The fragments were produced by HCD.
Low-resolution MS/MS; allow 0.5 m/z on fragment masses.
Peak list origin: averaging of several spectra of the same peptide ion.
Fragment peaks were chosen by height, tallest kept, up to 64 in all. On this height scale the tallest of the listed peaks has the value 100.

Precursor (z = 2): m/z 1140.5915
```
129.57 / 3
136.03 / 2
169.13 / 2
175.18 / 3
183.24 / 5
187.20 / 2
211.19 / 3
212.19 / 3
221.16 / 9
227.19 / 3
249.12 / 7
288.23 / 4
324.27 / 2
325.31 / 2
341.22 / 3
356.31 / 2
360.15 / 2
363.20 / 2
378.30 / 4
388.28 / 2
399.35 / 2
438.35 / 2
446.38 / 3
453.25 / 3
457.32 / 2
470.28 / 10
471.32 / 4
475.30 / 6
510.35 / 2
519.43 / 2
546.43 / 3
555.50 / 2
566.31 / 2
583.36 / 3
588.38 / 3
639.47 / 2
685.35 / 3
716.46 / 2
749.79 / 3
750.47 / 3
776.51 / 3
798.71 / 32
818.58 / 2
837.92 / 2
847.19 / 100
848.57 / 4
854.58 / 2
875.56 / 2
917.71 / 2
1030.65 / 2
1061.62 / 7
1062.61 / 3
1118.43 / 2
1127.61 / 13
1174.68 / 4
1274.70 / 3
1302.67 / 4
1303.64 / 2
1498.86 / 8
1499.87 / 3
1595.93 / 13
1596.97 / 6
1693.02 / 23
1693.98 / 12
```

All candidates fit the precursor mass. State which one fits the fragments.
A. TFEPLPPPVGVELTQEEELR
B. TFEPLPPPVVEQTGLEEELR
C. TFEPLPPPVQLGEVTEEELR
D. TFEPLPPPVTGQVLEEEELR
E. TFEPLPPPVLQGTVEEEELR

TFEPLPPPVQLGEVTEEELR, labeled C. The b and y ions that match come to 15 for A, 15 for B, 19 for C, 16 for D and 16 for E.

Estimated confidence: secure, 99%
Assignments: 175.18 y1 | 288.23 y2 | 546.43 y4 | 776.51 y6 | 875.56 y7 | 1061.62 y9 | 1174.68 y10 | 1302.67 y11 | 1498.86 y13 | 1595.93 y14 | 798.71 y14(2+) | 1693.02 y15 | 847.19 y15(2+) | 249.12 b2 | 378.30 b3 | 475.30 b4 | 588.38 b5 | 685.35 b6 | 399.35 y3-18 | 360.15 b3-18 | 457.32 b4-18 | 221.16 a2 | 1062.61 y9 13C | 1303.64 y11 13C | 1499.87 y13 13C | 1596.97 y14 13C | 1693.98 y15 13C